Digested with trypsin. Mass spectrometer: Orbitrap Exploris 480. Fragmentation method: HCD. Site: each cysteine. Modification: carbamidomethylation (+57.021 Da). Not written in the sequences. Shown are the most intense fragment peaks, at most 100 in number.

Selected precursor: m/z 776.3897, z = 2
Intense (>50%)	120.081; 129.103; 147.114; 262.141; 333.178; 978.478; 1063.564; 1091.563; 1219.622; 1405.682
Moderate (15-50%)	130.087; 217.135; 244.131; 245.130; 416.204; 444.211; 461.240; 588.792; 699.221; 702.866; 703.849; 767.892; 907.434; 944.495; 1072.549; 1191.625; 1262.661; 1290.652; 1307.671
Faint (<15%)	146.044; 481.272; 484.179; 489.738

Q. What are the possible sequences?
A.
  FPFTREEALQADK 0.90

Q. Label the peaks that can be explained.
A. immonium F = 120.08; y1-H2O = 129.10; y1-NH3 = 130.09; y1 = 147.11; a2 = 217.14; y2-H2O = 244.13; b2 = 245.13; y2 = 262.14; y3 = 333.18; y4-NH3 = 444.21; y4 = 461.24; b8²⁺ = 489.74; y12²⁺ = 702.87; parent-NH3²⁺ = 767.89; b7 = 907.43; b8 = 978.48; a9 = 1063.56; b9 = 1091.56; a10 = 1191.63; b10 = 1219.62; a11 = 1262.66; b11 = 1290.65; y11 = 1307.67; b12 = 1405.68

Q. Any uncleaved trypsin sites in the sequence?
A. Count: 1. Location: after R5.

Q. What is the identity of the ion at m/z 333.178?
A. Peak at m/z 333.178, assigned y3: the last 3 residues (ADK), charge 1+.